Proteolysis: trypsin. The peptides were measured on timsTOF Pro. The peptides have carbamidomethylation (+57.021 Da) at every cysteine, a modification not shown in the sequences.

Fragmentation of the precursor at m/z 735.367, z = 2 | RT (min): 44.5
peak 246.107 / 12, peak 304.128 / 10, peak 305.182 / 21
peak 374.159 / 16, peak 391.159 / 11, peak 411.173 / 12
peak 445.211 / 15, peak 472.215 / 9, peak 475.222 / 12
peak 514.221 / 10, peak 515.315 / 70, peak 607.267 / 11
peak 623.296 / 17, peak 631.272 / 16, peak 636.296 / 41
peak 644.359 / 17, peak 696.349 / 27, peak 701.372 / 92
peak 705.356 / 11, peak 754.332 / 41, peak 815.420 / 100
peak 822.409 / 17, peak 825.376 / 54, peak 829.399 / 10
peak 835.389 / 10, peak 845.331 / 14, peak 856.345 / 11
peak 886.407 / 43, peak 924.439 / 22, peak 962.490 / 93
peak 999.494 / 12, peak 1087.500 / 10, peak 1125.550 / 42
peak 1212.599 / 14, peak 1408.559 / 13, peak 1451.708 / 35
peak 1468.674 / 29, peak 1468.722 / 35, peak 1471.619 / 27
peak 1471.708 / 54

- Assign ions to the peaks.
  int. SAS: 246.107
y3: 305.182
y5: 515.315
y6: 644.359
y7: 701.372
y8: 815.420
y9: 962.490
y10: 1125.550

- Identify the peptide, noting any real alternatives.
  VSASYFNGEPIASK
Confidence: 99%

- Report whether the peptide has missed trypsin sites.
  None present.

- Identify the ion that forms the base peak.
  Peak m/z 815.420 -> y8: the last 8 residues (NGEPIASK), charge 1+.

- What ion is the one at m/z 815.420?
  m/z 815.420 corresponds to y8, i.e. the last 8 residues (NGEPIASK), charge 1+.